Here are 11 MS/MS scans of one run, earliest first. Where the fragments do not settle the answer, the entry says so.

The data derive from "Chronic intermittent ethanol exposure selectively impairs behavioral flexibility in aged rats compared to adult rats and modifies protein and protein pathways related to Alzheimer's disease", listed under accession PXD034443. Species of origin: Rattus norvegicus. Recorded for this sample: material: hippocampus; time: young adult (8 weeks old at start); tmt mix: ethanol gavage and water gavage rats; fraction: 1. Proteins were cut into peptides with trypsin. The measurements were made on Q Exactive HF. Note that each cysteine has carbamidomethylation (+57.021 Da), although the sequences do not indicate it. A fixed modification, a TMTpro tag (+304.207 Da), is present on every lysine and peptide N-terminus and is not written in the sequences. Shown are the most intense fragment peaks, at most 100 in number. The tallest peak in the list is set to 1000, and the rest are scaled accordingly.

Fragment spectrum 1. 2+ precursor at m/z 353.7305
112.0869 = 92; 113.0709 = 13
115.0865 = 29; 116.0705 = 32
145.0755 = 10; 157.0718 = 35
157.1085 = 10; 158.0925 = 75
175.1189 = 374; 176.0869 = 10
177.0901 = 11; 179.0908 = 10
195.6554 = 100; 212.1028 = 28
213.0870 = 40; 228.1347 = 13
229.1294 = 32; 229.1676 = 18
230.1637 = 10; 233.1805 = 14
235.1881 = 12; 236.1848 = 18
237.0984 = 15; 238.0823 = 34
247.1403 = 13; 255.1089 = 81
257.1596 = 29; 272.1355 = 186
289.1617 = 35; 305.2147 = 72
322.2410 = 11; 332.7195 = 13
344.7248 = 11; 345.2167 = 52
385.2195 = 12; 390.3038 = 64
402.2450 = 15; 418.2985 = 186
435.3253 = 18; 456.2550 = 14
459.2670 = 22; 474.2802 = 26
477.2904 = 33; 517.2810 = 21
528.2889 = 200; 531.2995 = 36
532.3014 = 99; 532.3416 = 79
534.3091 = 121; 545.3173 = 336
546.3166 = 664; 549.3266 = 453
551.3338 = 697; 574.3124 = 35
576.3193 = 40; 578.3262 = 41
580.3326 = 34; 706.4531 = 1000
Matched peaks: no ion series assigned
Match: unknown
Neutral mass: 705.446 Da

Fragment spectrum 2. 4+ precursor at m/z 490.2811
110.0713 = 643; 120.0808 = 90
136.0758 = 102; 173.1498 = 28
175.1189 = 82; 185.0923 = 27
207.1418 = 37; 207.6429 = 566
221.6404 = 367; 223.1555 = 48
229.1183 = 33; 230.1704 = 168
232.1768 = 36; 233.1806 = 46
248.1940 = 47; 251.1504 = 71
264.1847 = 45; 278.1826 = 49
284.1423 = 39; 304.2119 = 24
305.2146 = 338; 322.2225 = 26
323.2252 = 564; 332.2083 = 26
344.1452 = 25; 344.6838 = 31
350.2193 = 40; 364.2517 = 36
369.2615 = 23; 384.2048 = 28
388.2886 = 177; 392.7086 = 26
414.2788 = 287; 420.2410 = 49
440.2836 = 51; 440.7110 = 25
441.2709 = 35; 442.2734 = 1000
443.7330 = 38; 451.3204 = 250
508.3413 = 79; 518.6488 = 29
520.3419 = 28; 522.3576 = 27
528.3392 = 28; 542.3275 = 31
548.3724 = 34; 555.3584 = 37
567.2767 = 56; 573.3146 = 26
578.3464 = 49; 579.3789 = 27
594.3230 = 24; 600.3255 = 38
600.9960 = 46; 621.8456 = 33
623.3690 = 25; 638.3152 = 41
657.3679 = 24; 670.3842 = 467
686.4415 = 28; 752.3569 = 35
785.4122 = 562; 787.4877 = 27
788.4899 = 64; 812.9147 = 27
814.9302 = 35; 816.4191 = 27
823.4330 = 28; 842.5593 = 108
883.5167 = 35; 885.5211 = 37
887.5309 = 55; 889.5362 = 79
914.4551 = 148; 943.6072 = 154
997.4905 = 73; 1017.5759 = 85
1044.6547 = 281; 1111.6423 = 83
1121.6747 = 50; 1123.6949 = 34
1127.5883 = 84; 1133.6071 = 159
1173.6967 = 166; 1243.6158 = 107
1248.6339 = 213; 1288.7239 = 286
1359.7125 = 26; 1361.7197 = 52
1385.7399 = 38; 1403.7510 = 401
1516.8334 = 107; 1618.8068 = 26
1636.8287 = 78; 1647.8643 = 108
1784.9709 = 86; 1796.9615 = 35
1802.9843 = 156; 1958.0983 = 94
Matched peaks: no ion series assigned
Match: none found
Neutral mass: 1957.095 Da

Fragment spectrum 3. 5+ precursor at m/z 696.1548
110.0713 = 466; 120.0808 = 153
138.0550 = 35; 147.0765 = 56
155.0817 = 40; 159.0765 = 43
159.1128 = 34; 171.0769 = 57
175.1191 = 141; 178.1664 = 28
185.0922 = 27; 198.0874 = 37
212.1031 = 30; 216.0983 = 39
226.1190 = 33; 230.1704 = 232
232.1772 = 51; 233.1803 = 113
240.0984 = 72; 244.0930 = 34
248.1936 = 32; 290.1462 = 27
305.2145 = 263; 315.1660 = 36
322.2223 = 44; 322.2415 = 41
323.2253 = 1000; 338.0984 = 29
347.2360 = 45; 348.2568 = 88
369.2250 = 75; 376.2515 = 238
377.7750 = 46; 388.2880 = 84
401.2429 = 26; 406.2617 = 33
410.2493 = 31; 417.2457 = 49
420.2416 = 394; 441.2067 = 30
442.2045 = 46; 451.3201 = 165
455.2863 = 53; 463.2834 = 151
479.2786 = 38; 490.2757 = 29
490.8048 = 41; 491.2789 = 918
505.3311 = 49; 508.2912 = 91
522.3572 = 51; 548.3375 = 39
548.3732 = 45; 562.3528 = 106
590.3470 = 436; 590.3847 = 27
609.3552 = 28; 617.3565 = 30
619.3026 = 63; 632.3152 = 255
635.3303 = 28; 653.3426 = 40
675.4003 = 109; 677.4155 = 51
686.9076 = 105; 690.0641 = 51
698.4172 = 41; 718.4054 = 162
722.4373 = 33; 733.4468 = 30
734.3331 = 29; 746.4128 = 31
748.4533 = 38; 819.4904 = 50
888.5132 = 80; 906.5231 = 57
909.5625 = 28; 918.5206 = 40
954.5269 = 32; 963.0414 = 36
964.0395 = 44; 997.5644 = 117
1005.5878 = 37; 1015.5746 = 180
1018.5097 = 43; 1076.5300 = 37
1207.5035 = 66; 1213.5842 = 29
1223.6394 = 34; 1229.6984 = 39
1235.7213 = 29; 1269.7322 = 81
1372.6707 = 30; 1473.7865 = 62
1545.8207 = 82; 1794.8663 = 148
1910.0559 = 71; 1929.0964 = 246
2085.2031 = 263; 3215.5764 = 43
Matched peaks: no ion series assigned
Match: no reliable match
Neutral mass: 3475.738 Da

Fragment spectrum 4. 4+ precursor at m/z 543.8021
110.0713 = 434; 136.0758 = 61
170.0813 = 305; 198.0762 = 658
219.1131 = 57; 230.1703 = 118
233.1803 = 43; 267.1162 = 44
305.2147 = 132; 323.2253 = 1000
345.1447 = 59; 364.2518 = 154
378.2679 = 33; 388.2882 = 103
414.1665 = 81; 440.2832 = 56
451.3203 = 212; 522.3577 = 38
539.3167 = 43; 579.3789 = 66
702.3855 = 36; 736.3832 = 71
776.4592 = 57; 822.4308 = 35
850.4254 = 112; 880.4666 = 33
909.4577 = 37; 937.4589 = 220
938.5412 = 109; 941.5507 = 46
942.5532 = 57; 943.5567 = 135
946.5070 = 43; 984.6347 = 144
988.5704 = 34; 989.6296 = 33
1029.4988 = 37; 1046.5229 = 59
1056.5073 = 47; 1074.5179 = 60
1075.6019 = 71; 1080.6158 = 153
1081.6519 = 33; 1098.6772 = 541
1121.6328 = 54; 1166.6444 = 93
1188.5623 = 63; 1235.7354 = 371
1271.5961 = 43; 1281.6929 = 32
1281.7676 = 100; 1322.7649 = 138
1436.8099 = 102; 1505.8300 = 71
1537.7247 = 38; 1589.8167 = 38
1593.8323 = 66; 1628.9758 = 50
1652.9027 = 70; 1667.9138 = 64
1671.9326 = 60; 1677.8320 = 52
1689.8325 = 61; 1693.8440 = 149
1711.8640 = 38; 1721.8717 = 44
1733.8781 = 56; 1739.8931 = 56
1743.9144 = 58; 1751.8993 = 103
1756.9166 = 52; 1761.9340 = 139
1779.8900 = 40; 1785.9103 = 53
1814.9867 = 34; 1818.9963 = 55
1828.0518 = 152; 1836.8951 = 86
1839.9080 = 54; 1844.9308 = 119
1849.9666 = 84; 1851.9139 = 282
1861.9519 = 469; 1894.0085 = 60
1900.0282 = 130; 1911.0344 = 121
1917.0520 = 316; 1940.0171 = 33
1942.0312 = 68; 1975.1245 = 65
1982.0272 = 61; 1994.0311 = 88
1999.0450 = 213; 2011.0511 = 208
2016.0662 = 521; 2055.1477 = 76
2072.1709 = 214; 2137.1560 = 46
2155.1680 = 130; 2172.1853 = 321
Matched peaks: no ion series assigned
Match: no reliable match
Neutral mass: 2171.179 Da

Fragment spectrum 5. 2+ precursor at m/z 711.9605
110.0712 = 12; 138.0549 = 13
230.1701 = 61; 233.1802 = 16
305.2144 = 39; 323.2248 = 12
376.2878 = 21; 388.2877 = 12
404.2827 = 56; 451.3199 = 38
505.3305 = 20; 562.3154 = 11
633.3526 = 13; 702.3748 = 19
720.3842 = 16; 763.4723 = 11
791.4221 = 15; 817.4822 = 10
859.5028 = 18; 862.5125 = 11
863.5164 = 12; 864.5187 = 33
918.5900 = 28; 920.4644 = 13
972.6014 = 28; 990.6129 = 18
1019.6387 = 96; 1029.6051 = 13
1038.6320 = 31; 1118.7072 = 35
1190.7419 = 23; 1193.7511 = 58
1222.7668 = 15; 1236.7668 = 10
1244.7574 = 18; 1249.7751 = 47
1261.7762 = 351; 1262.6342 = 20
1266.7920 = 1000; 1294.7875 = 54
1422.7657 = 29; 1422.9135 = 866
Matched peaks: no ion series assigned
Match: no peptide assigned
Neutral mass: 1421.906 Da

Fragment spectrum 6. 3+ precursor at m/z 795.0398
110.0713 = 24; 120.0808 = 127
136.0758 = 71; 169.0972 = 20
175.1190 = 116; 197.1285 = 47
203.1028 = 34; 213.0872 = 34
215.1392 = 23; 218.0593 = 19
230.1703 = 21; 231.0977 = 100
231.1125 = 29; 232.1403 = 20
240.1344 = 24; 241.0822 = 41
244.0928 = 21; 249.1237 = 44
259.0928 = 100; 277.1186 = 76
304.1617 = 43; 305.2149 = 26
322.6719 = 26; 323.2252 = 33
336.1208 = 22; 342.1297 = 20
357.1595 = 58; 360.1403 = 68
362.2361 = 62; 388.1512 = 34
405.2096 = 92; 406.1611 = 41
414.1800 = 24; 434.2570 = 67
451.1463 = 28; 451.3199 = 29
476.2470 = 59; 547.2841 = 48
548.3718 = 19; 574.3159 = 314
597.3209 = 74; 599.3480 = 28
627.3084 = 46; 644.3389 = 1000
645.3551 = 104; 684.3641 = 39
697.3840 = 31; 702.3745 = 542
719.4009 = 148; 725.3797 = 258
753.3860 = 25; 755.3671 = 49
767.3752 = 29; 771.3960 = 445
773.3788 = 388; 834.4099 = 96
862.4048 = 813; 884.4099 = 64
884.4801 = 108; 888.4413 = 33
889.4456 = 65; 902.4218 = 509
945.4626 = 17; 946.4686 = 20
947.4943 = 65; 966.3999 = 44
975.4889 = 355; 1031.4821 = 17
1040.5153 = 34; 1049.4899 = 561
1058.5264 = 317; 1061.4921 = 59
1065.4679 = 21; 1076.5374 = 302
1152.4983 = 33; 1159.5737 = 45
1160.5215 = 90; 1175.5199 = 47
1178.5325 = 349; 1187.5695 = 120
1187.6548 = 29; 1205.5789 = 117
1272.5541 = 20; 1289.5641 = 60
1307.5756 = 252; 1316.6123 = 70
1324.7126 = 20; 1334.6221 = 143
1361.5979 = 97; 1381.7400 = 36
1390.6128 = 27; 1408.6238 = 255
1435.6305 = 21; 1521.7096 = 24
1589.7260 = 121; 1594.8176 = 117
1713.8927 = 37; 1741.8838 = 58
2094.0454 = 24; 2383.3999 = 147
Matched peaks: no ion series assigned
Match: unknown
Neutral mass: 2382.098 Da

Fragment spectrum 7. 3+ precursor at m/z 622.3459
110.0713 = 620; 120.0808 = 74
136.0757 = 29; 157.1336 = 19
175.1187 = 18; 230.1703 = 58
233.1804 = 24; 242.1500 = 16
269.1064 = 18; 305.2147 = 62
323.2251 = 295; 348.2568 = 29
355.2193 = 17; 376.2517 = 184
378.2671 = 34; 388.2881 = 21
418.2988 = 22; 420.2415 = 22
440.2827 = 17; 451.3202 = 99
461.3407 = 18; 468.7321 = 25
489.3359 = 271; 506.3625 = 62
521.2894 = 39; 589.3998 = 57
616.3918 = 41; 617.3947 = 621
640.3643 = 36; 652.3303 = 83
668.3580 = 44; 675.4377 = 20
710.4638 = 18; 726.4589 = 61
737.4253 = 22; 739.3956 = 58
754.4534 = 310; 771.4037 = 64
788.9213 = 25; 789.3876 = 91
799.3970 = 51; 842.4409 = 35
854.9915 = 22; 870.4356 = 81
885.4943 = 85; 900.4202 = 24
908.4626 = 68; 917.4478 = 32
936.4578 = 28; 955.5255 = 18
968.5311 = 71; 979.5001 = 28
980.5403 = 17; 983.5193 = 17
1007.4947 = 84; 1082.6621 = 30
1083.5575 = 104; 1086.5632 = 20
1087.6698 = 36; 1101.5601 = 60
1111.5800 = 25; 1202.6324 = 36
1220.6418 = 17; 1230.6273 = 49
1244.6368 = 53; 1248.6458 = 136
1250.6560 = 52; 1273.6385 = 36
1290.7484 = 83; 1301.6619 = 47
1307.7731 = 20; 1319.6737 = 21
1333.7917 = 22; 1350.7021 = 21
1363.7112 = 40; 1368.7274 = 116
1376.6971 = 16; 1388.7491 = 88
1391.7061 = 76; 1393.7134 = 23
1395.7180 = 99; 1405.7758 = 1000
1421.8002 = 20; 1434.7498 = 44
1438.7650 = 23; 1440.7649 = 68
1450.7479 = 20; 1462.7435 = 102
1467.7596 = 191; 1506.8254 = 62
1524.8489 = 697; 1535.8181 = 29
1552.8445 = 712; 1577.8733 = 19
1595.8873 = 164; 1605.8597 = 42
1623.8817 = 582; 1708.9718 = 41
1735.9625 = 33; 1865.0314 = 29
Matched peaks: no ion series assigned
Match: unidentified
Neutral mass: 1864.016 Da

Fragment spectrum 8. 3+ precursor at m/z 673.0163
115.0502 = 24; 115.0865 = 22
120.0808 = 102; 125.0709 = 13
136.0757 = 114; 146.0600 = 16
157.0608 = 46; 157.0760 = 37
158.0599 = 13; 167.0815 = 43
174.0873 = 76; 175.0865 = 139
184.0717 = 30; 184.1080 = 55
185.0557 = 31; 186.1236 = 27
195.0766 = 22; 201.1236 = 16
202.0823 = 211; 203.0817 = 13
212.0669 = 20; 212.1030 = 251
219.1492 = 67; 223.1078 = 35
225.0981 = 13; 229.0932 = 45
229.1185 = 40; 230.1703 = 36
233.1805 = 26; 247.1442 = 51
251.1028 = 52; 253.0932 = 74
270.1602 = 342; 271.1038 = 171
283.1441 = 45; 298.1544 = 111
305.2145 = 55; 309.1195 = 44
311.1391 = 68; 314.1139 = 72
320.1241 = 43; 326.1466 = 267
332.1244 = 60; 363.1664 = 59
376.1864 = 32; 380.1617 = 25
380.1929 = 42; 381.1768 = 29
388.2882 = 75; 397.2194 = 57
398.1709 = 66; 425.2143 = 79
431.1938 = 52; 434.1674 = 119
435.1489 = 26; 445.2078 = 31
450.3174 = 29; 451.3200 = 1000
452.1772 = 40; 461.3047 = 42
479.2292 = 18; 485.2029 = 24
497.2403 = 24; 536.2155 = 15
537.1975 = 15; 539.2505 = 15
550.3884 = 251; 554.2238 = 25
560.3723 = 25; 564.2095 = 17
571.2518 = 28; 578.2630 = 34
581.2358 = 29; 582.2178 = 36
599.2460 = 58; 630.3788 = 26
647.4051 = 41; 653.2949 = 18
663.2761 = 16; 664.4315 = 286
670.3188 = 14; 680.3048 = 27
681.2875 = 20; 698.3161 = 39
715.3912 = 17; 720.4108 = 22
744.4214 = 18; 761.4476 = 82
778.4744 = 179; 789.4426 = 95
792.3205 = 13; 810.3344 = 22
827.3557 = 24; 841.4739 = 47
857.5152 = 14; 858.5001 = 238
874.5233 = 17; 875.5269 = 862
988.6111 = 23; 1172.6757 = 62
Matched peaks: no ion series assigned
Match: no reliable match
Neutral mass: 2016.027 Da

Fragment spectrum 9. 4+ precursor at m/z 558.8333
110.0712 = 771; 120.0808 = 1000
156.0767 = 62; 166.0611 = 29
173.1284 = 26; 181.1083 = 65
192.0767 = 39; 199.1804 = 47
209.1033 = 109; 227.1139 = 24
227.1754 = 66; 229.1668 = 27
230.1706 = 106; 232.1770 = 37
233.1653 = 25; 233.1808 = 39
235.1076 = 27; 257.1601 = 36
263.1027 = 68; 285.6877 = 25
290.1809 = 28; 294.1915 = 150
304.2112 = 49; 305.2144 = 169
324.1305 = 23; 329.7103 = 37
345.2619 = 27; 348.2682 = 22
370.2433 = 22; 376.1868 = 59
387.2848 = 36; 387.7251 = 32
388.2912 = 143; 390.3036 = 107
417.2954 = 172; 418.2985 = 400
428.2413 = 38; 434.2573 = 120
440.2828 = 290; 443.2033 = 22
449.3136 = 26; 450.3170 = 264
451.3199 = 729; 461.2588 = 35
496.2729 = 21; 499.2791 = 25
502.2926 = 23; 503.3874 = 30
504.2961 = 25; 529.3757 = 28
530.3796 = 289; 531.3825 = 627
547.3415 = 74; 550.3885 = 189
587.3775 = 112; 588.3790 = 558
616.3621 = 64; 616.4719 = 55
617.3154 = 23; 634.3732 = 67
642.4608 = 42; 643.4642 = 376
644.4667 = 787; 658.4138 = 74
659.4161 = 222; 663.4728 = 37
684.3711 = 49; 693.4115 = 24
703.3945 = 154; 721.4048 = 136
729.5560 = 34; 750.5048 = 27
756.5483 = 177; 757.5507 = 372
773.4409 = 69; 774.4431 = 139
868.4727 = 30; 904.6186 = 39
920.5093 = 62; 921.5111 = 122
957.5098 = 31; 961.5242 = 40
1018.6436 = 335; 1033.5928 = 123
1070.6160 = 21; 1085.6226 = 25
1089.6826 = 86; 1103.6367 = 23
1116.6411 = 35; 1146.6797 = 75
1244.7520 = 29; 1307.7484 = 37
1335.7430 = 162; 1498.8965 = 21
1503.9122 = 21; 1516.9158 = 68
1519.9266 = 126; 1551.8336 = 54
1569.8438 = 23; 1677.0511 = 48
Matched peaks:
| m/z | ion |
|---|---|
| 451.3199 | y(1) +K |
| 550.3885 | y(2) +V |
| 663.4728 | y(3) +I |
| 418.2985 | b(1) +L |
| 531.3825 | b(2) +I |
| 644.4667 | b(3) +L |
| 1569.8438 | b(10) |
| 1551.8336 | b(10)-18 |
| 390.3036 | a(1) |
| 503.3874 | a(2) |
| 616.4719 | a(3) |
| 305.2144 | intact tag |
Match: LILCILVS[Phospho]LCIVK (prob. 0.40) or another sequence or form (prob. 0.60)
Neutral mass: 2231.304 Da

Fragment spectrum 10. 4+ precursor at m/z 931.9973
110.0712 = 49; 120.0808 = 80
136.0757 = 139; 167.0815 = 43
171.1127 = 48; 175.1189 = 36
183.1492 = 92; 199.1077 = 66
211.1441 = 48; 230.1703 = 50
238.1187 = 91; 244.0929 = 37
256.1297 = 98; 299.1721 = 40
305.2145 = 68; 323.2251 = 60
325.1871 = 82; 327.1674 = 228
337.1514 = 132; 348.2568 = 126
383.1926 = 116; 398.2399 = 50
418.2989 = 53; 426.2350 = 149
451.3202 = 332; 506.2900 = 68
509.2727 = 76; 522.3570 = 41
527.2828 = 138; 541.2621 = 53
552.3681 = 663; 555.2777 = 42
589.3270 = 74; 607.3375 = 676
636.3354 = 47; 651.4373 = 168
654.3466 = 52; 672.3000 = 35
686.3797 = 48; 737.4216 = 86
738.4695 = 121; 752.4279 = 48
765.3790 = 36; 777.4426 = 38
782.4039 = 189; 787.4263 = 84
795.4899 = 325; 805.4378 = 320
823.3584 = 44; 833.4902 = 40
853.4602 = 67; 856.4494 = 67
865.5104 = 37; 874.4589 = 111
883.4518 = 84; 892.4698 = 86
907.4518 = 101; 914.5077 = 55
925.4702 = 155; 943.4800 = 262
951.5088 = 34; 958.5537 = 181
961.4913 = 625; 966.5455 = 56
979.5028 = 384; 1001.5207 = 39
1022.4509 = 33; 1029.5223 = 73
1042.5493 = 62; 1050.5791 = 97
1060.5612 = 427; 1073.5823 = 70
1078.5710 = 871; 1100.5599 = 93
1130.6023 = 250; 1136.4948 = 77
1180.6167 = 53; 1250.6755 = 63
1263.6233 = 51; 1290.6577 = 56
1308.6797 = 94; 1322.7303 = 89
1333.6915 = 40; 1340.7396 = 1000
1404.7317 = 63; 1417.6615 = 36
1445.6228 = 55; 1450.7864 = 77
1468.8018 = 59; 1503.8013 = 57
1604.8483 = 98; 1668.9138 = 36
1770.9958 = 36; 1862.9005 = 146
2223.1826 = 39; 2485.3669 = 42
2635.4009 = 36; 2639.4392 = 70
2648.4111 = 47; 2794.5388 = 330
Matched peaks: no ion series assigned
Match: unassigned
Neutral mass: 3723.960 Da

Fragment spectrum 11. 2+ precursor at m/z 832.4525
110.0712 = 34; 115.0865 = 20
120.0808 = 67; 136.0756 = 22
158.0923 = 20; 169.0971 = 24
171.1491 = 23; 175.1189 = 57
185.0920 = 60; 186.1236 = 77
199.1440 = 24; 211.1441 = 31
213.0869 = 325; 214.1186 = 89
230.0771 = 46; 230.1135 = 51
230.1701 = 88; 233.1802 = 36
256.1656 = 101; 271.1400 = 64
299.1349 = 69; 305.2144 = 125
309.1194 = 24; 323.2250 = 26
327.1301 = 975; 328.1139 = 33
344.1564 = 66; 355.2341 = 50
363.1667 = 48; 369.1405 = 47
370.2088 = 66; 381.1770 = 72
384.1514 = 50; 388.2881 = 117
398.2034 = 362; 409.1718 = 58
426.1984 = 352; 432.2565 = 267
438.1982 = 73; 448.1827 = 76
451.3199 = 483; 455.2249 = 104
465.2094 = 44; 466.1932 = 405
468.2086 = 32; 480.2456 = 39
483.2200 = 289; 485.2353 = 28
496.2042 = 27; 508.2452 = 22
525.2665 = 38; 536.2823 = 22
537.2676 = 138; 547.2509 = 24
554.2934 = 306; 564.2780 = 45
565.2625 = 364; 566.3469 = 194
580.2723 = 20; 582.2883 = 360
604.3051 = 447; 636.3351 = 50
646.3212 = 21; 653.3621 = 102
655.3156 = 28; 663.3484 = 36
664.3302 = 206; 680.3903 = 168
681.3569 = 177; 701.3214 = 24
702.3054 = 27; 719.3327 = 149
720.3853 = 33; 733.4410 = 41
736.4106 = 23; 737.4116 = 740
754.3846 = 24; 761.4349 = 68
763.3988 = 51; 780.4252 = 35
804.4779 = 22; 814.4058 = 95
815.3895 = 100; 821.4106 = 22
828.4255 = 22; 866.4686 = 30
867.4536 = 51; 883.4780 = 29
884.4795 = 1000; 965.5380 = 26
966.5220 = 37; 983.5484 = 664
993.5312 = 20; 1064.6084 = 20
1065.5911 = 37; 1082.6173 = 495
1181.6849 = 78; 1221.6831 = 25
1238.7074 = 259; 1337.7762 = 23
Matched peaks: no ion series assigned
Match: unknown
Neutral mass: 1662.890 Da